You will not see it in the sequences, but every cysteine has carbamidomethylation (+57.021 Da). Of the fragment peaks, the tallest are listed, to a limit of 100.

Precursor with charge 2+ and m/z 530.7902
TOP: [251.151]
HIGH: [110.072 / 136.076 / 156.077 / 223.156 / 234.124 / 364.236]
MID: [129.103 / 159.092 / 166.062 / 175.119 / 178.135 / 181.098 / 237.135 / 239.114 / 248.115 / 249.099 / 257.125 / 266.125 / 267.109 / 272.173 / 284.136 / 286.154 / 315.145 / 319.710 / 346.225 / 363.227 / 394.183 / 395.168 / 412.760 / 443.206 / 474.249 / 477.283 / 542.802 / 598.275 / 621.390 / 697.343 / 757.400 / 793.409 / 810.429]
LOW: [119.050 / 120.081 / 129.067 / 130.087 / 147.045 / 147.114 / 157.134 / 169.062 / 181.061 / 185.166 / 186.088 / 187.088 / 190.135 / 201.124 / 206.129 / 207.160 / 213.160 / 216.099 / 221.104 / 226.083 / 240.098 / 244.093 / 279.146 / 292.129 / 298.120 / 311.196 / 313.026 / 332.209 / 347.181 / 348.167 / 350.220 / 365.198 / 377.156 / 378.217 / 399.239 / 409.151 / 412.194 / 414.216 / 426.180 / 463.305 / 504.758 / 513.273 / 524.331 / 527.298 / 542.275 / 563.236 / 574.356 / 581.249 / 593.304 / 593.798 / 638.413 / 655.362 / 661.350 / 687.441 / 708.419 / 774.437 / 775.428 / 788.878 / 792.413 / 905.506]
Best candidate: LHLVWQQH
How sure: 99%
Chemical formula: C50H73N15O11 | Monoisotopic mass: 1059.5614 Da | Explained intensity: 57% | Protein match: E3 ubiquitin-protein ligase UBR1 (UBR1, Q8IWV7) | Neutral mass: 1059.566 Da
Peak identities:
b2	251.151
immonium H	110.072
b3	364.236
y1	156.077
a2	223.156
y6	810.429
y2-NH3	267.109
y5	697.343
y4	598.275
internal WQ	315.145
y2-H2O	266.125
y3-NH3	395.168
y7²⁺	474.249
y3-H2O	394.183
internal WQQ	443.206
internal QQ	257.125
immonium W	159.092
y2	284.136
b3-H2O	346.225
internal VW	286.154
y6-NH3	793.409
b4	463.305
internal LV-CO	185.166
internal HLV	350.220
internal VWQ	414.216
internal LVWQ	527.298
y3	412.194
internal VWQQ	542.275
internal LVW	399.239
internal LV	213.160
b7	905.506
y4-NH3	581.249

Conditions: Biological source: Homo sapiens. MS/MS fragmentation: HCD.